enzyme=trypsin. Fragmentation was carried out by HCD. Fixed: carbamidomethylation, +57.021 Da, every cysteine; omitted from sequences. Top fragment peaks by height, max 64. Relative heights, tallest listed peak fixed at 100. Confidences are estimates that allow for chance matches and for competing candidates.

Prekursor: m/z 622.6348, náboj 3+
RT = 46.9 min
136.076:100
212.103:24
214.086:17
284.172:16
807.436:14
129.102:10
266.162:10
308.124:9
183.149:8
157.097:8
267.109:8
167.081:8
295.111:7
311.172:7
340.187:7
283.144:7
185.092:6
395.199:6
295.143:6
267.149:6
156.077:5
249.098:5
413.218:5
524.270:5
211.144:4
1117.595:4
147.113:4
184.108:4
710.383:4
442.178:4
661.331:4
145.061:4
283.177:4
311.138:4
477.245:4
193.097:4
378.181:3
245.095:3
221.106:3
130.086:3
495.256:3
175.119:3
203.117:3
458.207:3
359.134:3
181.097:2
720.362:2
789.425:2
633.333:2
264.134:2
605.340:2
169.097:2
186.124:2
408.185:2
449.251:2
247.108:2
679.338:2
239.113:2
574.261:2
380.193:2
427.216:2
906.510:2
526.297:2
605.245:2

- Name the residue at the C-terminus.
  Lysine (K)

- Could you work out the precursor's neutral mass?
  With 1.00728 as the proton mass, (m/z − 1.00728) × 3 = 1864.883 Da.

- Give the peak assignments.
  147.11 is y1; 284.17 is y2; 413.22 is y3; 526.30 is y4; 710.38 is y6; 807.44 is y7; 906.51 is y8; 1117.60 is y10; 145.06 is b2; 308.12 is b3; 129.10 is y1-H2O; 130.09 is y1-NH3; 266.16 is y2-H2O; 395.20 is y3-H2O; 605.34 is y5-H2O; 789.43 is y7-H2O; 157.10 is internal-PS-CO; 167.08 is internal-PS-H2O; 183.15 is internal-PI-CO; 184.11 is internal-PN-CO; 185.09 is internal-PS; 211.14 is internal-PI; 212.10 is internal-PN; 239.11 is internal-EH-CO; 245.10 is internal-M[+15.9949]P; 249.10 is internal-EH-H2O; 267.11 is internal-EH; 267.15 is internal-FF-CO; 283.14 is internal-YF-CO; 295.11 is internal-FM[+15.9949]; 295.14 is internal-FF; 311.14 is internal-YF; 311.17 is internal-PNV; 340.19 is internal-PIE; 380.19 is internal-IEH; 427.22 is internal-SPIE; 442.18 is internal-FFM[+15.9949]; 458.21 is internal-YFF; 477.25 is internal-PIEH; 495.26 is internal-PNVPS; 524.27 is internal-PSPIE; 605.25 is internal-YFFM[+15.9949]; 661.33 is internal-PSPIEH; 136.08 is imm. Y

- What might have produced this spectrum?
  - SGYFFM[+15.9949]PNVPSPIEHK	confident, 99%

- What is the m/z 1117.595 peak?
  At m/z 1117.595 the ion is y10, which denotes the last 10 residues (PNVPSPIEHK), charge 1+.